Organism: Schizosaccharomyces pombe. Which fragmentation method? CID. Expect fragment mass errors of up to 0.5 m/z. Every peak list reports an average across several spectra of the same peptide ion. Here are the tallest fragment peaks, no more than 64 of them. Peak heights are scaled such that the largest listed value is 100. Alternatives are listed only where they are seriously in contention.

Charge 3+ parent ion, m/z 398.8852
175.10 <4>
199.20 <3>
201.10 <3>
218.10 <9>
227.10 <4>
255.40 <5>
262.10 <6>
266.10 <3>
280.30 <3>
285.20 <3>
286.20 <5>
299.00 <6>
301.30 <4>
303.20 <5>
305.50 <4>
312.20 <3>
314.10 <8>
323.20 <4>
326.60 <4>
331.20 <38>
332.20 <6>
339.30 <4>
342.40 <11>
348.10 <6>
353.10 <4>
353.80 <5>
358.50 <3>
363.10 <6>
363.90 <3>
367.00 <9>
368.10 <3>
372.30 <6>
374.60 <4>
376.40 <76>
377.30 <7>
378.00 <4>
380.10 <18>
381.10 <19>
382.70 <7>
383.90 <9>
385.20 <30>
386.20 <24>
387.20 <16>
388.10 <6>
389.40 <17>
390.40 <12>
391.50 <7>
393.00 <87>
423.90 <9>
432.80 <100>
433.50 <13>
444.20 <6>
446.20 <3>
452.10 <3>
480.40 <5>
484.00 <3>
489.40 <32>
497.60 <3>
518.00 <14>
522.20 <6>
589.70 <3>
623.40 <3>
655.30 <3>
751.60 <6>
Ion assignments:
175.10,y1 +R
385.20,y3 +PL
623.40,y5 +TH
376.40,y7^2+ +GA
432.80,y8^2+ +I
489.40,y9^2+ +I
518.00,y10^2+ +G
218.10,b2 +C(cam)G
331.20,b3 +I
444.20,b4 +I
423.90,y8-H2O^2+
393.00,precursor-H2O^3+
Suggested sequence: C(cam)GIIGATHPLR, very strong, 99%
Modified residues: carbamidomethylation on C1
Molecular formula: C51H87N17O14S
Backbone bonds with an ion: 7 of 10
From protein: Uncharacterized protein C19F5.03 (SPBC19F5.03, O60162)
Protein positions: 405-415
Residues the ladder does not order: G5-A6, T7-H8, P9-L10